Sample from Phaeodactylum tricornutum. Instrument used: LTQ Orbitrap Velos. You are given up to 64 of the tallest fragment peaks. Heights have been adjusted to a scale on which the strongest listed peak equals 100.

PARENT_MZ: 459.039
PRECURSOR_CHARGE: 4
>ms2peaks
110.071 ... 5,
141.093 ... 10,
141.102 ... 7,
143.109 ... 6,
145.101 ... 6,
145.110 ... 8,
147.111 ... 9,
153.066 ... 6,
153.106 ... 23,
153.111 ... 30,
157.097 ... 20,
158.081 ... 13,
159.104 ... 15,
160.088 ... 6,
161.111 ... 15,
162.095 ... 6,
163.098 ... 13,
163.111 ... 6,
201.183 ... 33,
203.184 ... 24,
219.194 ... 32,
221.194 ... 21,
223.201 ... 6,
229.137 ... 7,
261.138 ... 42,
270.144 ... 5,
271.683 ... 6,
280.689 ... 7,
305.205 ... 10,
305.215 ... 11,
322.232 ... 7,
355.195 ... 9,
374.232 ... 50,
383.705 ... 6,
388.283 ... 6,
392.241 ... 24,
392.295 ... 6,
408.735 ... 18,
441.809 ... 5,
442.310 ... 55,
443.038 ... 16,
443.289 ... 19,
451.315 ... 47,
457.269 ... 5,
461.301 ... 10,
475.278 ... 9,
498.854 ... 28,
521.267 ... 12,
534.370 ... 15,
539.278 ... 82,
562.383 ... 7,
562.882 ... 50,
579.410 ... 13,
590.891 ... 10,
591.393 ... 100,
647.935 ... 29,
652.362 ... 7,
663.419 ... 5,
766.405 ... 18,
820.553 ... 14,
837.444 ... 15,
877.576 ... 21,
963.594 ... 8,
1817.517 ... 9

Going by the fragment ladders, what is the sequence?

At charge 4+, a precursor m/z of 459.039 gives a neutral mass of 1832.127 Da.

b series, reading in from the N-terminus, initial value a proton (1.007):
b1 392.241: +391.234 = S with the terminal +304.21
b2 539.278: +147.037 = M(+15.99)
b3 652.362: +113.084 = L/I
b ion 766.405: +114.043 = tentatively N, or G + G
b ion 837.444: +71.039 = A
Whole peptide (MH+, less water) minus the last b ion: 977.68 = residues left unassigned

The steps fix (itraq8)-SM(ox)L[114.043]A[977.68], where a mass stands for residues that they leave open. L stands for leucine or isoleucine, which have the same mass.

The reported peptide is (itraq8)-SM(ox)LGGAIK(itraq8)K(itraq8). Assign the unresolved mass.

The gap of 114.043 is GG, calculated 114.043.
The gap of 977.68 is IK(itraq8)K(itraq8), calculated 977.685.
Calculated mass 1832.132 Da; observed 1832.127 Da.

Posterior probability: 0.99
Peaks accounted for: 305.215 (whole tag) | 392.241 (b1) | 442.310 (y2^2) | 443.038 (p-CH4SO^4) | 443.289 (p-CH4SO^4 M+1) | 451.315 (y1) | 475.278 (b2-CH4SO) | 498.854 (y3^2) | 521.267 (b2-H2O) | 534.370 (y4^2) | 539.278 (b2) | 562.882 (y5^2) | 591.393 (y6^2) | 647.935 (y7^2) | 652.362 (b3) | 766.405 (b5) | 837.444 (b6)